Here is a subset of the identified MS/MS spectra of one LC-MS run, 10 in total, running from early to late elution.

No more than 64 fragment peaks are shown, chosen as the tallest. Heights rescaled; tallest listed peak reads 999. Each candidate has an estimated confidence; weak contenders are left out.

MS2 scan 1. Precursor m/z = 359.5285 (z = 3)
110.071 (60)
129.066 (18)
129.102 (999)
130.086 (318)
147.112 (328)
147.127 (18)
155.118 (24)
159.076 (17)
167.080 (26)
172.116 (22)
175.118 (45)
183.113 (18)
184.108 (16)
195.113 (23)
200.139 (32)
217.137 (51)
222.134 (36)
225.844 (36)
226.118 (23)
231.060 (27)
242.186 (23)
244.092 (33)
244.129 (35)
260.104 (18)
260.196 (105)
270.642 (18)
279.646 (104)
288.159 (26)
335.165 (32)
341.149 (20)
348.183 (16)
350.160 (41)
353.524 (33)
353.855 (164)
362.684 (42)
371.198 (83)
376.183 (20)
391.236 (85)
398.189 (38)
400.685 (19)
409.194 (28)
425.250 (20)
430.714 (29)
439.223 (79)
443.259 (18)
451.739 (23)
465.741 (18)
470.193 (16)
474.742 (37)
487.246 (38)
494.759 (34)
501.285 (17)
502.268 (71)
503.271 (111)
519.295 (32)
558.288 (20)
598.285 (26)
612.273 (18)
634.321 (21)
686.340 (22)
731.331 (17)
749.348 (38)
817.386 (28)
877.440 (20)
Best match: AKKDDQMLK
Confidence: confident, 99%
Alternative assignments: none close
Mods: none; Chemical formula: C45H81N13O15S; Calculated monoisotopic mass: 1075.5696 Da; Intensity explained: 79%; Order not shown by the fragments: none
Annotated peaks: 147.112 y1; 260.196 y2; 391.236 y3; 519.295 y4; 634.321 y5; 749.348 y6; 877.440 y7; 439.223 y7^2; 503.271 y8^2; 200.139 b2; 443.259 b4; 222.134 b4^2; 558.288 b5; 279.646 b5^2; 686.340 b6; 817.386 b7; 409.194 b7^2; 465.741 b8^2; 129.102 y1-H2O; 130.086 y1-NH3; 242.186 y2-H2O; 501.285 y4-H2O; 502.268 y4-NH3; 731.331 y6-H2O; 430.714 y7-NH3^2; 494.759 y8-NH3^2; 183.113 b2-NH3; 425.250 b4-H2O; 270.642 b5-H2O^2; 335.165 b6-NH3^2; 400.685 b7-NH3^2; 353.524 prec-H2O^3; 353.855 prec-NH3^3; 231.060 internal DD; 244.092 internal DQ; 244.129 internal KD; 260.104 internal QM

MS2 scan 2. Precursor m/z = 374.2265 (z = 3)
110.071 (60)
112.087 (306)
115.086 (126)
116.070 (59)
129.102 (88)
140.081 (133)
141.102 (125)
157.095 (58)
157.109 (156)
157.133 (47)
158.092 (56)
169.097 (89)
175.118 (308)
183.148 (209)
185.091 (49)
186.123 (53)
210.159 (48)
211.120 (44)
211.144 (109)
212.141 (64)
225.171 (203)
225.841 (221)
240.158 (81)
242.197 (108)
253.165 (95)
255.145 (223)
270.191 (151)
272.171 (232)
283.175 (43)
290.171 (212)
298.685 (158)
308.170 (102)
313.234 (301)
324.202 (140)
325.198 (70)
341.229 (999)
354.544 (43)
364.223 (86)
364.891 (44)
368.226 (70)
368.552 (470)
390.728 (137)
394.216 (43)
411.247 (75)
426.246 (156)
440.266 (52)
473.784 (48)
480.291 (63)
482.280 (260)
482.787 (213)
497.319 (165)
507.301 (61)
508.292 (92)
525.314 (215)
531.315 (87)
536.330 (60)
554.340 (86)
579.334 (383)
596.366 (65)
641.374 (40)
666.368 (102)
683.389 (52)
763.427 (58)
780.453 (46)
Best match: RLAPSPARPR
Confidence: confident, 99%
Alternative assignments: none close
Mods: none; Chemical formula: C48H85N19O12; Calculated monoisotopic mass: 1119.6625 Da; Intensity explained: 73%; Order not shown by the fragments: P6-R8
Annotated peaks: 175.118 y1; 272.171 y2; 596.366 y5; 298.685 y5^2; 683.389 y6; 780.453 y7; 390.728 y7^2; 426.246 y8^2; 482.787 y9^2; 270.191 b2; 341.229 b3; 525.314 b5; 473.784 b9^2; 157.109 y1-H2O; 158.092 y1-NH3; 255.145 y2-NH3; 411.247 y3-NH3; 482.280 y4-NH3; 579.334 y5-NH3; 290.171 y5-NH3^2; 666.368 y6-NH3; 763.427 y7-NH3; 253.165 b2-NH3; 324.202 b3-NH3; 507.301 b5-H2O; 508.292 b5-NH3; 242.197 a2; 313.234 a3; 497.319 a5; 368.226 prec-H2O^3; 368.552 prec-NH3^3; 141.102 internal AP-CO; 169.097 internal AP; 185.091 internal PS; 325.198 internal PAR; 112.087 imm. R-NH3

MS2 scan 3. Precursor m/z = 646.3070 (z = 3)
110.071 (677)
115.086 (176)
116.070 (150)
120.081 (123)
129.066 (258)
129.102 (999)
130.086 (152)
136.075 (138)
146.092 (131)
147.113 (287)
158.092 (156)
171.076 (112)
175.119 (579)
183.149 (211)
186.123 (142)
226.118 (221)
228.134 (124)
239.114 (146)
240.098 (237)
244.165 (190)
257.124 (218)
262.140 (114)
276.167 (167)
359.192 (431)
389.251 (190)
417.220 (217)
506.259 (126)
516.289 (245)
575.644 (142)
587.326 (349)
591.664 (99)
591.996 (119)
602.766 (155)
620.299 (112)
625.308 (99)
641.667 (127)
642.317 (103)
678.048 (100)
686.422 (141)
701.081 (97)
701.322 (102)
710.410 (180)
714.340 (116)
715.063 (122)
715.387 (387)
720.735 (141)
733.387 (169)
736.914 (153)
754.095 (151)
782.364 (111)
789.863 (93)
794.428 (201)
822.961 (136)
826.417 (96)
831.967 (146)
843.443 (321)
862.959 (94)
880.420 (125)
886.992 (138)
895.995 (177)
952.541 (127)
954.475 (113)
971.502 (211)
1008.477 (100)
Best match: TPQQTSASQQM[+15.9949]LNFPDK
Confidence: confident, 99%
Alternative assignments: none close
Mods: oxidation on M11; Chemical formula: C81H129N23O30S; Calculated monoisotopic mass: 1935.8996 Da; Intensity explained: 23%; Order not shown by the fragments: T1-A7, S8-Q9
Annotated peaks: 147.113 y1; 262.140 y2; 359.192 y3; 506.259 y4; 620.299 y5; 733.387 y6; 880.420 y7; 1008.477 y8; 714.340 b7; 129.102 y1-H2O; 130.086 y1-NH3; 120.081 imm. F

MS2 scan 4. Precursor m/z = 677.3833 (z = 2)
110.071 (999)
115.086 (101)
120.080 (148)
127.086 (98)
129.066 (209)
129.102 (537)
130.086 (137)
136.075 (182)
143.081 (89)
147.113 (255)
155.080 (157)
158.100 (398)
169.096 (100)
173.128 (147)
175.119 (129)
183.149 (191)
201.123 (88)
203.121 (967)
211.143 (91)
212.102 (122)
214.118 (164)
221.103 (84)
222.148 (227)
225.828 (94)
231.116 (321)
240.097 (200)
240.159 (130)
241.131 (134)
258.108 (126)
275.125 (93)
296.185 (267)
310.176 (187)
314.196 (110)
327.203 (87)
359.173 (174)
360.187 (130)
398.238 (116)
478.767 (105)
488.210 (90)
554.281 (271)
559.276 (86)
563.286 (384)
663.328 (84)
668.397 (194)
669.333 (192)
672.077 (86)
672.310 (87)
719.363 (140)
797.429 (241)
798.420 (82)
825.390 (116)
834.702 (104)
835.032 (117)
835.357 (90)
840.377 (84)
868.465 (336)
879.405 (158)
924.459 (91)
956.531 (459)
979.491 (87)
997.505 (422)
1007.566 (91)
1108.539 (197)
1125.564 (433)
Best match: AAALAPGPAPAPPPR
Confidence: fairly confident, 90%
Alternative assignments: none close
Mods: none; Chemical formula: C62H100N18O16; Calculated monoisotopic mass: 1352.7565 Da; Intensity explained: 10%; Order not shown by the fragments: P6-P14
Annotated peaks: 175.119 y1; 956.531 y10; 478.767 y10^2; 143.081 b2; 214.118 b3; 327.203 b4; 398.238 b5; 115.086 a2

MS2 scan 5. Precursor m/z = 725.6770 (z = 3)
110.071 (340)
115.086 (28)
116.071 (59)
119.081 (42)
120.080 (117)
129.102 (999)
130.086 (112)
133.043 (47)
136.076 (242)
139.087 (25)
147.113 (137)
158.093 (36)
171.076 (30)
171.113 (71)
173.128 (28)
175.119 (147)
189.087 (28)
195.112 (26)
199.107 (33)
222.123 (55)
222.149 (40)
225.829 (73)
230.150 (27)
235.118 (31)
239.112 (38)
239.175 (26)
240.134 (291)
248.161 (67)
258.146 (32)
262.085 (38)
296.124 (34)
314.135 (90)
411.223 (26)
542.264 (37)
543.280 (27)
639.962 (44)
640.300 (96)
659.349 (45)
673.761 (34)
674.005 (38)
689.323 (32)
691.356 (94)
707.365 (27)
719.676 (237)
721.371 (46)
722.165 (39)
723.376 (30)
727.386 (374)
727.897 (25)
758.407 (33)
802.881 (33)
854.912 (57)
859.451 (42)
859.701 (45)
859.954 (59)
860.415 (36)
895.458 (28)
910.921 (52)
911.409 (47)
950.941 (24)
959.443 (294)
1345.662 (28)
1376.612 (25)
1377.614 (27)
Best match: EKPTDMQNFGLRTDMYTK
Confidence: fairly confident, 90%
Alternative assignments: none close
Mods: none; Chemical formula: C93H147N25O31S2; Calculated monoisotopic mass: 2174.0136 Da; Intensity explained: 56%; Order not shown by the fragments: E1-K2, T4-D5, M6-Q7, N8-D14
Annotated peaks: 147.113 y1; 248.161 y2; 411.223 y3; 542.264 y4; 1345.662 y11; 802.881 y13^2; 910.921 y15^2; 959.443 y16^2; 639.962 y16^3; 258.146 b2; 129.102 y1-H2O; 130.086 y1-NH3; 116.071 y2-NH3^2; 950.941 y16-NH3^2; 240.134 b2-H2O; 230.150 a2; 719.676 prec-H2O^3; 296.124 internal PTD-H2O; 314.135 internal PTD; 120.080 imm. F; 136.076 imm. Y; 640.300 y16^3 13C

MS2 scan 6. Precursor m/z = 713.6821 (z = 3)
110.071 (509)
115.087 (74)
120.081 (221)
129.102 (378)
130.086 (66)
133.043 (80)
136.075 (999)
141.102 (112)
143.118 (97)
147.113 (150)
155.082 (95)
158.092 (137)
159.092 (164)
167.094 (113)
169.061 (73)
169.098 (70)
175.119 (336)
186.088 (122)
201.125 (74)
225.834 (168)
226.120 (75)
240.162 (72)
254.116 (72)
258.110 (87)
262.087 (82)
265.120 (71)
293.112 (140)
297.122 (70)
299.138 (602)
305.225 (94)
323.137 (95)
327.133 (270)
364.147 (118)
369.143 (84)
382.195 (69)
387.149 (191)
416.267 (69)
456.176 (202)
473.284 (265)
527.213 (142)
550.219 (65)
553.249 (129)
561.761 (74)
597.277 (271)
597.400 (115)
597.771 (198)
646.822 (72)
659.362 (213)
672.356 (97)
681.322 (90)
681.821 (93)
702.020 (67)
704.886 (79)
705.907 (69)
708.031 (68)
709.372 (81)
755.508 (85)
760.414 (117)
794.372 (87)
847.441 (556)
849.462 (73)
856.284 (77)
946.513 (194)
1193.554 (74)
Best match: MIHGNPSGVDNAVSTWGGALR
Confidence: confident, 99%
Alternative assignments: none close
Mods: none; Chemical formula: C91H143N29O29S; Calculated monoisotopic mass: 2138.0327 Da; Intensity explained: 43%; Order not shown by the fragments: M1-H3, G4-N5, P6-G8, V9-N11, G18-L20
Annotated peaks: 175.119 y1; 416.267 y4; 473.284 y5; 659.362 y6; 760.414 y7; 847.441 y8; 946.513 y9; 382.195 b3; 553.249 b5; 794.372 b8; 561.761 b11^2; 1193.554 b12; 597.277 b12^2; 646.822 b13^2; 158.092 y1-NH3; 681.322 b14-H2O^2; 681.821 b14-NH3^2; 186.088 internal GGA; 299.138 internal NPS; 110.071 imm. H; 159.092 imm. W

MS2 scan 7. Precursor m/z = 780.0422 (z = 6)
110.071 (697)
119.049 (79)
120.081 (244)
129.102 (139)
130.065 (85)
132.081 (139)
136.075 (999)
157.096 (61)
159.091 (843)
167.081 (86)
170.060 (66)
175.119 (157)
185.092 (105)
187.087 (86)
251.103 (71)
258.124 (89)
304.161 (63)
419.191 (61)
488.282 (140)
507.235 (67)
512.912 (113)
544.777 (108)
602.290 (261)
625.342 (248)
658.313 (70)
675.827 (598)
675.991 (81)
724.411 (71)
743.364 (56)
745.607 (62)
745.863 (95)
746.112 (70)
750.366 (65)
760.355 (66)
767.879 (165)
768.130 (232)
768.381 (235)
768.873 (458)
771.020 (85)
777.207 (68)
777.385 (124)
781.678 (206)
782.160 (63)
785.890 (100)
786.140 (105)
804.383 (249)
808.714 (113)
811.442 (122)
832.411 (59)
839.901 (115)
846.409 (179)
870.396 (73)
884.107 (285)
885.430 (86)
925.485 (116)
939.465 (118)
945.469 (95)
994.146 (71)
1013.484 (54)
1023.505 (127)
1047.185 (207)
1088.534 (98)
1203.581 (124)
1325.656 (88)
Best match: GEQTKNPDLHEDNVTEQTHHIIIPSYAAWFDYNSVHAIER
Confidence: confident, 99%
Alternative assignments: none close
Mods: none; Chemical formula: C207H304N58O67; Calculated monoisotopic mass: 4674.2164 Da; Intensity explained: 75%; Order not shown by the fragments: G1-N6, P7-D8, L9-T15, E16-H20, P24-S25, Y26-A27, A37-I38
Annotated peaks: 175.119 y1; 304.161 y2; 488.282 y4; 625.342 y5; 724.411 y6; 811.442 y7; 925.485 y8; 1088.534 y9; 544.777 y9^2; 1203.581 y10; 602.290 y10^2; 675.827 y11^2; 768.873 y12^2; 512.912 y12^3; 804.383 y13^2; 1013.484 y17^2; 675.991 y17^3; 658.313 b6; 870.396 b8; 839.901 b15^2; 771.020 b20^3; 808.714 b21^3; 846.409 b22^3; 1325.656 b23^2; 884.107 b23^3; 945.469 b25^3; 1023.505 b27^3; 1047.185 b28^3; 760.355 y12-NH3^2; 777.207 prec-NH3^6; 157.096 internal PS-CO; 167.081 internal PS-H2O; 185.092 internal PS; 251.103 internal SY; 258.124 internal AW; 419.191 internal PSYA; 110.071 imm. H; 120.081 imm. F; 136.075 imm. Y; 159.091 imm. W

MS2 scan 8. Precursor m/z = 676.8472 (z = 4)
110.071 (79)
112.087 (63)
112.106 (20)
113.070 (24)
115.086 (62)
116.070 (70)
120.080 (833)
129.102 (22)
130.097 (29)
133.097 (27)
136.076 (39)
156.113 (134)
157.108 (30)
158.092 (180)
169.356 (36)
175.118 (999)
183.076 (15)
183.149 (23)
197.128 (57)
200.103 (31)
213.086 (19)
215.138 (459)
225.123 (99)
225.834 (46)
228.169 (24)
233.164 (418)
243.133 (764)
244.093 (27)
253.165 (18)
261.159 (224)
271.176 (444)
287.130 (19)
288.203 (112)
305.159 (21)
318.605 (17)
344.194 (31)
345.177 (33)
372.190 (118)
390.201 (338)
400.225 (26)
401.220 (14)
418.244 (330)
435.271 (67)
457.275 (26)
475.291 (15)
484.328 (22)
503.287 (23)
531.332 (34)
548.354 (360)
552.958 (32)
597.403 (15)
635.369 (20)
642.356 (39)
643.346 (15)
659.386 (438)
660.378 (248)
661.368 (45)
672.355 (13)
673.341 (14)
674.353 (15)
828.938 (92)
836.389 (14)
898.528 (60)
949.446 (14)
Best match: AQSAMSPYLVPDTQALC[+57.0215]HHLPVIR
Confidence: fairly confident, 90%
Alternative assignments: none close
Mods: carbamidomethylation on C17; Chemical formula: C119H190N34O34S2; Calculated monoisotopic mass: 2703.3625 Da; Intensity explained: 27%; Order not shown by the fragments: A1-Q2, A4-L9, P11-H19, P21-V22
Annotated peaks: 175.118 y1; 288.203 y2; 484.328 y4; 597.403 y5; 828.938 y14^2; 552.958 y14^3; 200.103 b2; 287.130 b3; 949.446 b9; 157.108 y1-H2O; 158.092 y1-NH3; 271.176 y2-NH3; 183.076 b2-NH3; 672.355 prec-H2O^4; 110.071 imm. H; 112.087 imm. R-NH3; 136.076 imm. Y

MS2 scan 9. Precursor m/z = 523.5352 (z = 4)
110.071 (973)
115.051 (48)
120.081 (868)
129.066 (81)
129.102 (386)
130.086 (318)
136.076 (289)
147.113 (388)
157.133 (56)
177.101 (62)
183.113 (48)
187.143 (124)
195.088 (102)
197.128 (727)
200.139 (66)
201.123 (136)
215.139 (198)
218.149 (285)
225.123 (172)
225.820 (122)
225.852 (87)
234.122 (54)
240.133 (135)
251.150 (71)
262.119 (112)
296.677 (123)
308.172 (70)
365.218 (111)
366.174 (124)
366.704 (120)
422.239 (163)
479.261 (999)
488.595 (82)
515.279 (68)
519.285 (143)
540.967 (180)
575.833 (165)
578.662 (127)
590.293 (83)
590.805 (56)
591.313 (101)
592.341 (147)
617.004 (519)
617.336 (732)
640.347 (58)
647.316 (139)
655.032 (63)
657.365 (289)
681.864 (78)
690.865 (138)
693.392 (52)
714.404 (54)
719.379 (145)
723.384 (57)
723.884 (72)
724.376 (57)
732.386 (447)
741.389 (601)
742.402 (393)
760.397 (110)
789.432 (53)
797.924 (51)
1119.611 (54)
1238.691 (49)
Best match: ELDLHGLYTRVTTLGGFAK
Confidence: confident, 99%
Alternative assignments: none close
Mods: none; Chemical formula: C95H151N25O28; Calculated monoisotopic mass: 2090.1160 Da; Intensity explained: 74%; Order not shown by the fragments: E1-L2, H5-L7, T9-T12
Annotated peaks: 147.113 y1; 218.149 y2; 365.218 y3; 183.113 y3^2; 422.239 y4; 479.261 y5; 240.133 y5^2; 592.341 y6; 296.677 y6^2; 693.392 y7; 575.833 y11^2; 657.365 y12^2; 540.967 y15^3; 578.662 y16^3; 617.004 y17^3; 129.102 y1-H2O; 130.086 y1-NH3; 200.139 y2-H2O; 201.123 y2-NH3; 225.123 b2-H2O; 590.293 b5-H2O; 647.316 b6-H2O; 760.397 b7-H2O; 590.805 b10-H2O^2; 640.347 b11-H2O^2; 690.865 b12-H2O^2; 741.389 b13-H2O^2; 797.924 b14-H2O^2; 215.139 a2; 115.051 internal GG; 195.088 internal HG; 251.150 internal LH; 262.119 internal GGF; 308.172 internal LHG; 366.174 internal DLH; 110.071 imm. H; 120.081 imm. F; 136.076 imm. Y; 617.336 y17^3 13C

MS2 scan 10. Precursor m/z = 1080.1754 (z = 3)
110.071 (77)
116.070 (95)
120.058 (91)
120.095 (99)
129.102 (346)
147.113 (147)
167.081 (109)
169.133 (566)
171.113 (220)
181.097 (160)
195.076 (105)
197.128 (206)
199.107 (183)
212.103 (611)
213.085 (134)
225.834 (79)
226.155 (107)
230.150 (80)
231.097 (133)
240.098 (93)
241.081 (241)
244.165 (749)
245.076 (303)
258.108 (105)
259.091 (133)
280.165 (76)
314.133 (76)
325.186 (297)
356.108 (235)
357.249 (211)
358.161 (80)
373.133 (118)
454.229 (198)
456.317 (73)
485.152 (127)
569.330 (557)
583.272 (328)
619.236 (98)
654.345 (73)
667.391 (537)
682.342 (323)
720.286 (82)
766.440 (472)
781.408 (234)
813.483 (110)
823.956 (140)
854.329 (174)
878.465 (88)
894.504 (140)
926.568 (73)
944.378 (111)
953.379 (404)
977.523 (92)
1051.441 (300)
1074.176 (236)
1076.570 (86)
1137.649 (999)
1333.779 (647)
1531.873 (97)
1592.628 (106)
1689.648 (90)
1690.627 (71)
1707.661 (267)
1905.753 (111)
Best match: EEDEQEDLTKDMEDPTPVPNIEEVVLPK
Confidence: fairly confident, 90%
Alternative assignments: none close
Mods: none; Chemical formula: C138H220N32O55S; Calculated monoisotopic mass: 3237.5123 Da; Intensity explained: 87%; Order not shown by the fragments: D3-E13, P15-T16, P17-V18, P19-V24
Annotated peaks: 147.113 y1; 244.165 y2; 357.249 y3; 456.317 y4; 1137.649 y10; 569.330 y10^2; 1333.779 y12; 667.391 y12^2; 1531.873 y14; 766.440 y14^2; 823.956 y15^2; 259.091 b2; 1592.628 b13; 1707.661 b14; 854.329 b14^2; 1905.753 b16; 953.379 b16^2; 1051.441 b18^2; 129.102 y1-H2O; 226.155 y2-H2O; 241.081 b2-H2O; 356.108 b3-H2O; 485.152 b4-H2O; 1689.648 b14-H2O; 1690.627 b14-NH3; 944.378 b16-H2O^2; 231.097 a2; 1074.176 prec-H2O^3; 169.133 internal PV-CO; 171.113 internal PT-CO; 181.097 internal PT-H2O; 197.128 internal PV; 199.107 internal PT; 212.103 internal PN; 213.085 internal DP; 230.150 internal TK; 240.098 internal EQ-H2O; 245.076 internal ED; 258.108 internal EQ; 314.133 internal DPT; 325.186 internal PNI; 358.161 internal EDL; 373.133 internal DEQ; 454.229 internal PNIE; 583.272 internal PNIEE; 682.342 internal PNIEEV

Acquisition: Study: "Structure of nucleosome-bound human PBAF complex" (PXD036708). The sample originates from Homo sapiens. Experimental condition: strain: Expi293F; material: purified recombinant PBAF complex bound to acetylated nucleosome; treatment: DSS cross-linking with ADP-BeF3. The protease used was trypsin. Spectra from Q Exactive, fragmentation method HCD.